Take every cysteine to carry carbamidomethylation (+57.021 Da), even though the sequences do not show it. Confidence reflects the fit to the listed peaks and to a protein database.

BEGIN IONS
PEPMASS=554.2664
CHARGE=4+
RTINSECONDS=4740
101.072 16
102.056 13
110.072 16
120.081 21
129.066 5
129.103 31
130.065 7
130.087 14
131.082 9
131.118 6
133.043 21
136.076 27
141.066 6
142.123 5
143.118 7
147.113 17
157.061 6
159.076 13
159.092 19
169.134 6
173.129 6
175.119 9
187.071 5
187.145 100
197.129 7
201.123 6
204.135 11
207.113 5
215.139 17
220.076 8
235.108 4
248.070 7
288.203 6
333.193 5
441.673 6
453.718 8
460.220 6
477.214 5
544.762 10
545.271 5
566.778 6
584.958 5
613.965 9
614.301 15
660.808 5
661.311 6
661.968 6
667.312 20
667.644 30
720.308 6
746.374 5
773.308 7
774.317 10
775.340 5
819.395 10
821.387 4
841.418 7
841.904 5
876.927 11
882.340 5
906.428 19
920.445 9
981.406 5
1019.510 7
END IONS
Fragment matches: 147.113: y1 | 204.135: y2 | 819.395: y8 | 906.428: y9 | 453.718: y9²⁺ | 1019.510: y10 | 841.418: y15²⁺ | 920.445: y17²⁺ | 613.965: y17³⁺ | 667.312: y18³⁺ | 215.139: b2 | 876.927: b16²⁺ | 584.958: b16³⁺ | 129.103: y1-H2O | 130.087: y1-NH3 | 197.129: b2-H2O | 187.145: a2 | 131.082: int. SA-CO | 141.066: int. SA-H2O | 159.076: int. SA | 173.129: int. LS-CO | 187.071: int. EG | 201.123: int. LS | 220.076: int. CS-CO | 248.070: int. CS | 102.056: imm. E | 133.043: imm. C(cam) | 136.076: imm. Y | 614.301: y17³⁺ 13C | 667.644: y18³⁺ 13C
Match: TLCSAEDRYVLSGSGREEGK [strong]
Precursor mass error: -0.8 ppm
Matched intensity: 65%
Protein match: DENN domain-containing protein 3 (DENND3, A2RUS2)
Species: Homo sapiens
Precursor neutral mass: 2213.036 Da
Order not shown by the fragments: T1-L2, S4-A5, E6-V10, G13-R16

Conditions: Species of origin: Homo sapiens. Conditions of this sample: material: cells; extract: HLA class I bound peptides (immunoprecipitation); fraction: SCX fraction 2. Fragmentation: HCD.